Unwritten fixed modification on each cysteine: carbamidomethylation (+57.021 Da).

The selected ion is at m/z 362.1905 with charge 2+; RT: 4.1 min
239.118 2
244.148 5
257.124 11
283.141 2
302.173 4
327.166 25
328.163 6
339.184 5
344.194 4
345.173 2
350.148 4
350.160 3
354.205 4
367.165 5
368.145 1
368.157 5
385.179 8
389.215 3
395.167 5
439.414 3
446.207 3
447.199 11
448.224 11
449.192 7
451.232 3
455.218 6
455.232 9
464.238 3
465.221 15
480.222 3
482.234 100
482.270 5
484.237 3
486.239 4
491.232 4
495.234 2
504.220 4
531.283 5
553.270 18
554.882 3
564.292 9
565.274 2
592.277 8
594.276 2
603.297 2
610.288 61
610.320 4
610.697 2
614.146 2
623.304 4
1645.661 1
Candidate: LGAPQTH (99%)
Molecular formula: C31H50N10O10
Precursor error: -6.5 ppm
Share of listed intensity explained: 56%
Bonds covered: 5 of 6
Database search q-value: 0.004
Observed mass: 722.366 Da
Stretches of unproven order: T6-H7
Peak identities: 482.234 [y(4)], 610.288 [y(6)], 327.166 [int(PQT)], 553.270 [y(5)], 257.124 [y(2)], 592.277 [y(6)-H2O], 385.179 [y(3)], 368.157 [y(3)-NH3]

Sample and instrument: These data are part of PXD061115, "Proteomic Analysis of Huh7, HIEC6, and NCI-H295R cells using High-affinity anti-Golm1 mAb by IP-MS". Sample: Homo sapiens. Sample conditions: strain: NCI-H295R; treatment: control IgG pull-down; extract: immunoprecipitation. Proteolytic enzyme: trypsin. The instrument used was Bruker Daltonics timsTOF series.